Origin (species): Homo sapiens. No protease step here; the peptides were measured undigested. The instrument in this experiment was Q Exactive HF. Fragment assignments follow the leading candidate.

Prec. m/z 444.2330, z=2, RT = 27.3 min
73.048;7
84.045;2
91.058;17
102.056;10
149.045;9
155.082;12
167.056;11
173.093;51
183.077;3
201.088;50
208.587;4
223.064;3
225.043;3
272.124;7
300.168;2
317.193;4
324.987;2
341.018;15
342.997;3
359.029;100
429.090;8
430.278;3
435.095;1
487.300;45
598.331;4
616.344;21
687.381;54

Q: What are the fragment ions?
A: y7 (687.381) | a2 (173.093) | b2 (201.088) | y5 (487.300) | y6 (616.344) | immonium E (102.056) | b3 (272.124) | y6-H2O (598.331) | y3 (317.193) | b2-H2O (183.077) | y4 (430.278) | y3-NH3 (300.168) | immonium E-H2O (84.045)

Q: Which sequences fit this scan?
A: AEAEGLRAA (secure, 99%)

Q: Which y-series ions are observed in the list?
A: y3, y4, y5, y6 and y7.

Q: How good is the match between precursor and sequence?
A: Taking 444.2327 as the calculated m/z, the error equals +0.7 ppm.

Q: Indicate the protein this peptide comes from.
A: Coiled-coil alpha-helical rod protein 1 (CCHCR1, Q8TD31), residues 141 to 149.